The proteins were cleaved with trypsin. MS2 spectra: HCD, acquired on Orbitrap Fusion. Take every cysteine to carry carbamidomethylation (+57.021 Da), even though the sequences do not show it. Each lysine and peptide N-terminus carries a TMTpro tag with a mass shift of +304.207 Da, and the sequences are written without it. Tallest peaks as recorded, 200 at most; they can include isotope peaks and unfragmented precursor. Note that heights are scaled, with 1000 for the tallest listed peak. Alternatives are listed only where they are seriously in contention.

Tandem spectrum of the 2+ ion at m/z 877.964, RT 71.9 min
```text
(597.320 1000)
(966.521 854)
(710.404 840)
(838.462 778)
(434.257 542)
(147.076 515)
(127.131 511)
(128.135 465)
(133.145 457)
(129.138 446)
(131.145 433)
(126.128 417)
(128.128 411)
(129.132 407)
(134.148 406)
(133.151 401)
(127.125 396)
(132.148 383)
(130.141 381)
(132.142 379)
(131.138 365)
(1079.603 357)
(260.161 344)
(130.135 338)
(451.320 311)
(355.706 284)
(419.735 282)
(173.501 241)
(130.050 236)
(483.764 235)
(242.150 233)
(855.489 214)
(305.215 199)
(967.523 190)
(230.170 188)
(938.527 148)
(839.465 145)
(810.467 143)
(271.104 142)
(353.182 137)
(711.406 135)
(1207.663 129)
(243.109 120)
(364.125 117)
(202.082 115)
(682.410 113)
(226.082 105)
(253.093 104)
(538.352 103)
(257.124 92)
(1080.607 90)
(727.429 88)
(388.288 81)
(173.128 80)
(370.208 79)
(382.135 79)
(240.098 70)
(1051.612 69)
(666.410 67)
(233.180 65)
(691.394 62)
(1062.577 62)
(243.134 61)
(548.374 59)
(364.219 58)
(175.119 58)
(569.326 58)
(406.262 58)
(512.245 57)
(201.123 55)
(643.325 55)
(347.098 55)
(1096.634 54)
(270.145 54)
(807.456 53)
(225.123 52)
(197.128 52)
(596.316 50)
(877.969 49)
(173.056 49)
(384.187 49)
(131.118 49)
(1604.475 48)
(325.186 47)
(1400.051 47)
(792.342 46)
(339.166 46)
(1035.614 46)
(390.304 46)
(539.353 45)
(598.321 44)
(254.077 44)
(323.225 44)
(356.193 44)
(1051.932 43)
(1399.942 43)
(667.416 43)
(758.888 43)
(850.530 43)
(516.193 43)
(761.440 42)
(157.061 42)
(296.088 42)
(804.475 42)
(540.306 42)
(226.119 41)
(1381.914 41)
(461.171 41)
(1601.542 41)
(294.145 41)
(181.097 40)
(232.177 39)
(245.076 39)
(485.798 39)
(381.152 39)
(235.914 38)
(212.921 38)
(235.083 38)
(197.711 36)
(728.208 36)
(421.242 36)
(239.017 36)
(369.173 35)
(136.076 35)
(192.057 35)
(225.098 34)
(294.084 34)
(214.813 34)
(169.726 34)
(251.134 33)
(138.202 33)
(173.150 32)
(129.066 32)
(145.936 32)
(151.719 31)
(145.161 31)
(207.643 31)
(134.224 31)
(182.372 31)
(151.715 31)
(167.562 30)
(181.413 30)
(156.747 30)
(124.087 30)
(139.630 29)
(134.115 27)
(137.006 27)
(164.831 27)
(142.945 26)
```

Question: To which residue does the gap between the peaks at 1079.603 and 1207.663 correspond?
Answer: The peaks are 128.060 apart, matching glutamine (Q) with residue mass 128.059.

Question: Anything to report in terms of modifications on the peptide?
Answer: Modifications to report: none.

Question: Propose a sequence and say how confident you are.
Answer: EYLQQLQNSSLQ
Confidence: confident

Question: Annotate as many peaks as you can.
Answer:
126.13 → tag reporter
127.13 → tag reporter
127.13 → tag reporter
128.13 → tag reporter
128.14 → tag reporter
129.07 → y1-H2O
129.13 → tag reporter
129.14 → tag reporter
130.14 → tag reporter
130.14 → tag reporter
131.14 → tag reporter
131.15 → tag reporter
132.14 → tag reporter
132.15 → tag reporter
133.15 → tag reporter
133.15 → tag reporter
134.15 → tag reporter
136.08 → imm(Y)
147.08 → y1
173.13 → internal SL-CO
201.12 → internal SL
202.08 → internal NS
242.15 → y2-H2O
243.11 → internal QN
243.13 → y2-NH3
257.12 → internal QQ
260.16 → y2
305.22 → intact tag
356.19 → internal LQN
370.21 → internal LQQ
406.26 → a1
434.26 → b1
569.33 → a2
597.32 → b2
598.32 → b2 isotope
682.41 → a3
710.40 → b3
711.41 → b3 isotope
810.47 → a4
838.46 → b4
839.47 → b4 isotope
877.97 → p++
938.53 → a5
966.52 → b5
967.52 → b5 isotope
1051.61 → a6
1062.58 → b6-NH3
1079.60 → b6
1080.61 → b6 isotope
1207.66 → b7

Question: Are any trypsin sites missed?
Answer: The peptide contains none.

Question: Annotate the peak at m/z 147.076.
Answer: mz=147.076; ion=y1; description=the last residue (Q), charge 1+

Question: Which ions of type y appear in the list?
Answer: y1 and y2.